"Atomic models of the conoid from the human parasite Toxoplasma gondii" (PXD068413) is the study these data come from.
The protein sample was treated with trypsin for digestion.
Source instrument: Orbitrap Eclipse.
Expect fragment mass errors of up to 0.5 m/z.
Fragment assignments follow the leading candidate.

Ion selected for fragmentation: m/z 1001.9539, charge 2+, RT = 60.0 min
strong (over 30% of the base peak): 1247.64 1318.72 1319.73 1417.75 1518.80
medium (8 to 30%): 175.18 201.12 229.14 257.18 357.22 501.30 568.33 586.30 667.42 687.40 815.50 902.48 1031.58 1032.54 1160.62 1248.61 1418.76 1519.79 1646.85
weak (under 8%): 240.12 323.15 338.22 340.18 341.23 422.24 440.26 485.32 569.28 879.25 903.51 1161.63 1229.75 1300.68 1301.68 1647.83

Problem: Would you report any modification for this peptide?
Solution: No reportable modification.

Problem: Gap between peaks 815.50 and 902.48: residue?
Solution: The separation is 86.98, consistent with serine (S) at residue mass 87.03.

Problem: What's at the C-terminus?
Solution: R, arginine.

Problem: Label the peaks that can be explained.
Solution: {"175.18": "y1 +R", "338.22": "y2 +Y", "501.30": "y3 +Y", "687.40": "y5 +GE", "815.50": "y6 +Q", "902.48": "y7 +S", "1031.58": "y8 +E", "1160.62": "y9 +E", "1247.64": "y10 +S", "1318.72": "y11 +A", "1417.75": "y12 +V", "1518.80": "y13 +T", "1646.85": "y14 +Q", "229.14": "b2 +DL", "357.22": "b3 +Q", "485.32": "b4 +Q", "586.30": "b5 +T", "1229.75": "y10-H2O", "1300.68": "y11-H2O", "879.25": "y15-H2O^2", "340.18": "b3-NH3", "568.33": "b5-H2O", "667.42": "b6-H2O", "201.12": "a2", "903.51": "y7+i", "1032.54": "y8+i", "1161.63": "y9+i", "1248.61": "y10+i", "1319.73": "y11+i", "1418.76": "y12+i", "1519.79": "y13+i"}

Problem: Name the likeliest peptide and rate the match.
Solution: DLQQTVASEESQGEYYR
Confidence in the match: very strong, 99%

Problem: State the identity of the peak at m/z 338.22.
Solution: The ion observed at m/z 338.22 is y2. It represents the last 2 residues (YR), charge 1+.

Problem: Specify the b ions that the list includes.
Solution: b2, b3, b4 and b5.

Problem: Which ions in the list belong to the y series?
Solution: y1, y2, y3, y5, y6, y7, y8, y9, y10, y11, y12, y13 and y14.